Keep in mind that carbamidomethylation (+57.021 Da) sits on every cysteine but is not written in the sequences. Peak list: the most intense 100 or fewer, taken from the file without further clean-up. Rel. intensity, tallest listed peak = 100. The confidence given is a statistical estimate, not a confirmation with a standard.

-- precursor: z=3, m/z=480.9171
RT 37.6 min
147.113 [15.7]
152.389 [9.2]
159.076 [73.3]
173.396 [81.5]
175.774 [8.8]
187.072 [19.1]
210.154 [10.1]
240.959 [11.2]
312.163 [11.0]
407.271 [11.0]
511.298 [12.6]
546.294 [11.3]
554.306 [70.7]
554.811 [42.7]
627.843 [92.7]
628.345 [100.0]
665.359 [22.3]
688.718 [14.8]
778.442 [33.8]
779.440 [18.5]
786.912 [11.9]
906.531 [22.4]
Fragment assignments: y1 +K = 147.113; y3 +FL = 407.271; y5 +EE = 665.359; y6 +I = 778.442; y7 +K = 906.531; y9++ +SN = 554.306; y10++ +F = 627.843; b2 +DA = 187.072; a2 = 159.076; y9++ isotope = 554.811; y10++ isotope = 628.345; y6 isotope = 779.440
Match: DAFSNKIEEFLK - very strong, 99%
Modified residues: none; Formula: C66H101N15O21; Theoretical neutral mass: 1439.7296 Da; Error: -0.1 ppm; Share of listed intensity explained: 74%; Cleavages seen: 7 of 11; Protein's organism: Ferrimicrobium acidiphilum; Measured neutral mass: 1439.729 Da; Specificity: one end was not made by the enzyme

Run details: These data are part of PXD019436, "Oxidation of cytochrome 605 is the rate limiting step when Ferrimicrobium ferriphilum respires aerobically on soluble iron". Source organism: Ferrimicrobium acidiphilum DSM 19497. Digested with trypsin. Peptides were fragmented with HCD and the spectra were recorded on Orbitrap Fusion.